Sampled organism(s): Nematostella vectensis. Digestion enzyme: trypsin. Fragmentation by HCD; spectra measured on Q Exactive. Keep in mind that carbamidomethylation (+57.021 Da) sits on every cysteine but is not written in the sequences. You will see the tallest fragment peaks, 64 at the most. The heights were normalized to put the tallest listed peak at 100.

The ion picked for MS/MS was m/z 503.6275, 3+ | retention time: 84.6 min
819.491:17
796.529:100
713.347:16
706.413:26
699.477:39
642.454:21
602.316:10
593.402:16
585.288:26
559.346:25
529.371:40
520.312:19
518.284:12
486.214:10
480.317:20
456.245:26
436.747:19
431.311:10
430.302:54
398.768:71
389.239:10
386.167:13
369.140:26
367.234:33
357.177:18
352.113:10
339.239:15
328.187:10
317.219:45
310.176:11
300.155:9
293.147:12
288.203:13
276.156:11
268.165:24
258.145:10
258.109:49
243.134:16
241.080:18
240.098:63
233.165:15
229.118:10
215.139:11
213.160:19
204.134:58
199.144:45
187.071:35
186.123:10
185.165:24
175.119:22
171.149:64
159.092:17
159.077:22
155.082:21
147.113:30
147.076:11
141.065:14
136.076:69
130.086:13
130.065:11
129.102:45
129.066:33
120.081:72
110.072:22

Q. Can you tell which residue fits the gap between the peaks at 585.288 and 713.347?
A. The spacing of 128.059 matches glutamine (Q), whose residue mass is 128.059.

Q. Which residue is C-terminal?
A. Lysine (K).

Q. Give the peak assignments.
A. {"y8": 796.529, "y8²⁺": 398.768, "a2": 171.149, "y2": 204.134, "y4": 430.302, "y1-H2O": 129.102, "y3": 317.219, "b2": 199.144, "y5": 529.371, "y7": 699.477, "internal PGLV": 367.234, "y1": 147.113, "b5": 585.288, "b4": 456.245, "internal PGL": 268.165, "y6": 642.454, "internal PGLVI": 480.317, "internal VEQ": 357.177, "b6": 713.347, "internal PGLVIL": 593.402, "y1-NH3": 130.086, "internal QEQ": 386.167, "b3-H2O": 310.176, "y2-H2O": 186.123, "b3": 328.187}

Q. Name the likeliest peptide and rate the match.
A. VVEQEQPGLVILGK - 0.99

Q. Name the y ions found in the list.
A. y1, y2, y3, y4, y5, y6, y7 and y8.

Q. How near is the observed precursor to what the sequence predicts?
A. Calc. m/z 503.6276, error -0.2 ppm.

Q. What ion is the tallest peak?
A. Assignment for m/z 796.529: y8, i.e. the last 8 residues (PGLVILGK), charge 1+.